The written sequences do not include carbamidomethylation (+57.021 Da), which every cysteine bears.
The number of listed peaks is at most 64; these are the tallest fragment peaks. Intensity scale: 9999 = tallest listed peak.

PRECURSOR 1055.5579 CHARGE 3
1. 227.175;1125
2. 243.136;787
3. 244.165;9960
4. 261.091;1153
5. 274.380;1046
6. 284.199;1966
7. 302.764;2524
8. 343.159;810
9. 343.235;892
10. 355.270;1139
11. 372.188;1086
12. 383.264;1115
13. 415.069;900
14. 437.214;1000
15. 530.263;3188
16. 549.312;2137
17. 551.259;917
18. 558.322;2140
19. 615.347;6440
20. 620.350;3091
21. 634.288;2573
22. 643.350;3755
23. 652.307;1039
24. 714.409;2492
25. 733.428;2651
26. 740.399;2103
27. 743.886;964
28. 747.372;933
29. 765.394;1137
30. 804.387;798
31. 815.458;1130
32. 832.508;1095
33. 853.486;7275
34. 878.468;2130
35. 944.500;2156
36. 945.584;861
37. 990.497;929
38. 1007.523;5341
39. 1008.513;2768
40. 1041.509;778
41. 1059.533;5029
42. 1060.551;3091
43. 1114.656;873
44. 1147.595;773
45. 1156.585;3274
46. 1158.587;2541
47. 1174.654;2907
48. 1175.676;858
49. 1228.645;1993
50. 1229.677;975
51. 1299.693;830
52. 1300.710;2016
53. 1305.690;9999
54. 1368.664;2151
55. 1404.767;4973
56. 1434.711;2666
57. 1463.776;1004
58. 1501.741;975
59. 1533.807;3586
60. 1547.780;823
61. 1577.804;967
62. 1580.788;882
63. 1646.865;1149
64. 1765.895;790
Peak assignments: 244.165 -> y2 +PK, 343.235 -> y3 +V, 558.322 -> y5 +TN, 615.347 -> y6 +G, 714.409 -> y7 +V, 815.458 -> y8 +T, 944.500 -> y9 +E, 1059.533 -> y10 +D, 530.263 -> y10^2+, 1158.587 -> y11 +V, 1305.690 -> y12 +F, 1434.711 -> y13 +E, 1547.780 -> y14 +L, 1156.585 -> y21^2+, 227.175 -> b2 +II, 284.199 -> b3 +G, 383.264 -> b4 +V, 643.350 -> b6 +ME, 740.399 -> b7 +P, 853.486 -> b8 +L, 1041.509 -> y10-18, 765.394 -> y14-18^2+, 1147.595 -> y21-18^2+, 355.270 -> a4, 243.136 -> int. LE, 261.091 -> int. ME, 372.188 -> int. VGTN, 437.214 -> int. PPNQ, 551.259 -> int. PPNQN, 652.307 -> int. PPNQNT
Top candidate: IIGVMEPLPPNQNTLLEFVDETVGTNVPK
Confidence: 99%
Mods: none; Theoretical neutral mass: 3163.6475 Da; Intensity explained: 56%; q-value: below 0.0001; Observed mass: 3163.652 Da

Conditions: The specimen is from Drosophila melanogaster. Sample details: material: flight muscle. Digestion was done with trypsin. Data were collected with HCD fragmentation on Q Exactive HF.